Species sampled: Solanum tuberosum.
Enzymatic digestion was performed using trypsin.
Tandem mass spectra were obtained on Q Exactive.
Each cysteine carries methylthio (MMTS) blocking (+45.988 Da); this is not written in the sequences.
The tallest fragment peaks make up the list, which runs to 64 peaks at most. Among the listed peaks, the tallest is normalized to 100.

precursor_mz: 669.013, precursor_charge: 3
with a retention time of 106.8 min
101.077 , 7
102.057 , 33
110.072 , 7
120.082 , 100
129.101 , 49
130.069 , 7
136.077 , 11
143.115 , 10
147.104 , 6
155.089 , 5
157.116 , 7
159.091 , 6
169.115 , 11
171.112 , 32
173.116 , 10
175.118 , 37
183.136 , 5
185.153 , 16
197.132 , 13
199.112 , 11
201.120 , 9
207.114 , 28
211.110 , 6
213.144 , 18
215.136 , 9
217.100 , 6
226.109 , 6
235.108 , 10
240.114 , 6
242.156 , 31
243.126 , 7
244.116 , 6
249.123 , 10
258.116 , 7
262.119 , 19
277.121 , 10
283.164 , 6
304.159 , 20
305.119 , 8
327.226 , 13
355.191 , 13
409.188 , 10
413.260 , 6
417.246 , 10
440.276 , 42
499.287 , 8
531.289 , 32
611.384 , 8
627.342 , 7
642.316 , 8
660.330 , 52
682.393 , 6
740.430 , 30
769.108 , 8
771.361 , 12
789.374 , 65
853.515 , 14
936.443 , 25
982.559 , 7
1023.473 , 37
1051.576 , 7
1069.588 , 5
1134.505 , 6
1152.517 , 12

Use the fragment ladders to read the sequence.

In neutral form, the 3+ precursor at m/z 669.013 has a mass of 2004.017 Da.

y series (read from the C-terminus; start 19.018, water plus a proton):
y1 175.118: +156.100 = R
y2 304.159: +129.041 = E
y3 417.246: +113.087 = L/I
y4 531.289: +114.043 = N
y5 660.330: +129.041 = E
y6 789.374: +129.044 = E
y7 936.443: +147.069 = F
y8 1023.473: +87.030 = S
y9 1152.517: +129.044 = E
Delta mass, final y ion to intact peptide (MH+): 852.51 = an unresolved gap

b series, N-terminal residue first, counted from a proton (1.007):
b2 171.112: +170.105 = possibly A + V, or G + L/I
b(n) 611.384: +440.272 = an unresolved gap
b(n) 740.430: +129.046 = E
b(n) 853.515: +113.085 = L/I
b(n) 982.559: +129.044 = E
b(n) 1069.588: +87.029 = S

The steps fix [170.105][440.272]ELESFEENLER, where a mass stands for residues that they leave open. Leu and Ile weigh the same, so both are written L.

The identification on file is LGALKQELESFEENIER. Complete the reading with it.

- LG: calculated 170.106, observed 170.105
- ALKQ: calculated 440.275, observed 440.272
Its calculated mass is 2004.016 Da, and the precursor gives 2004.017.

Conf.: 0.99
Fragment ions: [(175.118, "y1"), (304.159, "y2"), (417.246, "y3"), (531.289, "y4"), (660.330, "y5"), (789.374, "y6"), (936.443, "y7"), (1023.473, "y8"), (1152.517, "y9"), (171.112, "b2"), (611.384, "b6"), (740.430, "b7"), (853.515, "b8"), (982.559, "b9"), (1069.588, "b10"), (642.316, "y5-H2O"), (771.361, "y6-H2O"), (1134.505, "y9-H2O"), (1051.576, "b10-H2O"), (143.115, "a2"), (207.114, "int SF-CO"), (235.108, "int SF"), (249.123, "int FE-CO"), (277.121, "int FE"), (499.287, "int LKQE"), (120.082, "F immonium")]